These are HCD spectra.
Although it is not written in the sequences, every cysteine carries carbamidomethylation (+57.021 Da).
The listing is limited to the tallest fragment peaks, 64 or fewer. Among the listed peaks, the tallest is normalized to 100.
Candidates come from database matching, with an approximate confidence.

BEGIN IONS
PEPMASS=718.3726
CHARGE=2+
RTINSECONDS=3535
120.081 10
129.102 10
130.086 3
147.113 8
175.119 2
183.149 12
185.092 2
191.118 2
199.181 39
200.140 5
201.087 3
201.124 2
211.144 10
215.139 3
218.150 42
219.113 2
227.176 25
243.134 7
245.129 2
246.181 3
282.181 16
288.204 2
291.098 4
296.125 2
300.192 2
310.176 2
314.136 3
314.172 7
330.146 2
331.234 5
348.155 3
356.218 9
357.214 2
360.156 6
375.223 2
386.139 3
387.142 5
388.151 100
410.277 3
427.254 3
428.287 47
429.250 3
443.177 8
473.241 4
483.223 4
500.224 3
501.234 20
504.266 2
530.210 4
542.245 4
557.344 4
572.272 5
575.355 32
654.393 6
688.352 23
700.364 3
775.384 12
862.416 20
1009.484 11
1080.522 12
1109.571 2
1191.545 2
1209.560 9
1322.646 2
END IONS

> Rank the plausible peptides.
ILEAFSSPSEEVK (prob. 99%)

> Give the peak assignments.
120.081,Imm-F
129.102,y1-H2O
130.086,y1-NH3
147.113,y1
199.181,a2
227.176,b2
246.181,y2
296.125,PSE-H2O internal
314.136,PSE internal
314.172,LEA internal
330.146,EAF-H2O internal
348.155,EAF internal
356.218,b3
357.214,y3-H2O
375.223,y3
427.254,b4
443.177,PSEE internal
504.266,y4
542.245,PSEEV internal
688.352,y6
775.384,y7
862.416,y8
1009.484,y9
1080.522,y10
1191.545,y11-H2O
1209.560,y11
1322.646,y12